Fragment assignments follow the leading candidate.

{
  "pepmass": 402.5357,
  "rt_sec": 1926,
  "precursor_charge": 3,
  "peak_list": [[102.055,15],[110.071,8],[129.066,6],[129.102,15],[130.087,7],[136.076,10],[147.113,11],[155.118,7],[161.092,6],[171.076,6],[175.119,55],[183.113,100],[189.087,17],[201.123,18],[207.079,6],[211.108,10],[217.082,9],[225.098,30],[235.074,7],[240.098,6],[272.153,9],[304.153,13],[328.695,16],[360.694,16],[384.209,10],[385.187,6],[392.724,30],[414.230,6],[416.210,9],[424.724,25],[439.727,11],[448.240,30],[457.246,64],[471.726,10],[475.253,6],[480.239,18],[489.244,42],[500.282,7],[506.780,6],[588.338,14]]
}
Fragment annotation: {"a1": 102.055, "y1": 175.119, "a2": 201.123, "b2-H2O": 211.108, "y4-CH4SO²⁺": 272.153, "y4²⁺": 304.153, "y5-CH4SO²⁺": 328.695, "y5²⁺": 360.694, "y6-CH4SO²⁺": 392.724, "y6-NH3²⁺": 416.210, "y6²⁺": 424.724, "y7-CH4SO²⁺": 457.246, "y7-H2O²⁺": 480.239, "y7²⁺": 489.244}
Call: EVEQLRM(+15.99)ER (0.99)
Calculated monoisotopic mass: 1204.5870 Da
Explained intensity: 49%
Bond coverage: 5 of 8
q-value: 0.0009
Organism: Mus musculus
Precursor neutral mass: 1204.585 Da
Order not shown by the fragments: E1-V2, R6-E8

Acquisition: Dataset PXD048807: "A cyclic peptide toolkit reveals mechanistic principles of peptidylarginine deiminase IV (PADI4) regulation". The sample comes from Mus musculus. The sample: strain: E14 mouse embryonic stem cells; material: cell lysate; genotype: stable expression of human PADI4; extract: cyclic peptide pull-down. Proteins were proteolysed with trypsin. The instrument in this experiment was Q Exactive; ions were fragmented by HCD.